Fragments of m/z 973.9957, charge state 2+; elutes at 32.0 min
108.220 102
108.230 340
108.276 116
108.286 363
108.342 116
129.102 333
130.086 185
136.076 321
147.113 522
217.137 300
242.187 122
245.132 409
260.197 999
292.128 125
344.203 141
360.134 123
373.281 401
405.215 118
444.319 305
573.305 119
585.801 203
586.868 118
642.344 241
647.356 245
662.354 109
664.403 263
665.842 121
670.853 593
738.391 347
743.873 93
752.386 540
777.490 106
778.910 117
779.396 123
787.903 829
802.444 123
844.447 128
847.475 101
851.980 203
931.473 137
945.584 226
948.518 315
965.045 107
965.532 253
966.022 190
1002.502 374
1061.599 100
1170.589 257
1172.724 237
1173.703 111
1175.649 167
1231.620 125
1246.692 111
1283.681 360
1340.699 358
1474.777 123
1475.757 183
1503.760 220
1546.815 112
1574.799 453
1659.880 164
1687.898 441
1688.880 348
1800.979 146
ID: AANCLNNANITTVGQLAMK
Conf.: 90%
Alternatives: none close
PTMs: none
Molecular formula: C80H139N25O27S2
Calculated monoisotopic mass: 1945.9714 Da
Share of listed intensity explained: 15%
Cleavages seen: 9 of 18
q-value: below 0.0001
Protein match: DNA-directed RNA polymerase subunit alpha (rpoA, B2UL53)
Organism: Akkermansia muciniphila
Fragment annotation: 129.102 [y1-H2O] | 130.086 [y1-NH3] | 147.113 [y1] | 360.134 [b4] | 573.305 [y5-NH3] | 647.356 [y6] | 847.475 [y8] | 948.518 [y9] | 1061.599 [y10] | 1175.649 [y11] | 1246.692 [y12] | 1474.777 [y14]
Further peaks fit a co-eluting peptide: MLVNTTDRAPALGYAILK (2+), giving 245.132 [b2] | 260.197 [y2] | 344.203 [b3] | 373.281 [y3] | 444.319 [y4] | 664.403 [y6] | 777.490 [y7] | 931.473 [b8] | 945.584 [y9] | 1002.502 [b9] | 1170.589 [b11] | 1172.724 [y11] | 1283.681 [b12] | 1340.699 [b13] | 1503.760 [b14] | 1574.799 [b15] | 1687.898 [b16] | 1800.979 [b17]

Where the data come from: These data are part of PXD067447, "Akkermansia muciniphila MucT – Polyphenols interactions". Sample source (organism): Akkermansia muciniphila ATCC BAA-835. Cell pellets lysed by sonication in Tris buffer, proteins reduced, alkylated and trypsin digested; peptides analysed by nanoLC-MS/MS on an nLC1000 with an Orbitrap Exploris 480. The sample: strain: MucT (ATCC BAA-835); material: cells; medium: basal medium; treatment: vehicle control; time: 21 h. The digest was prepared with trypsin. How were the spectra acquired? On Orbitrap Exploris 480, using HCD.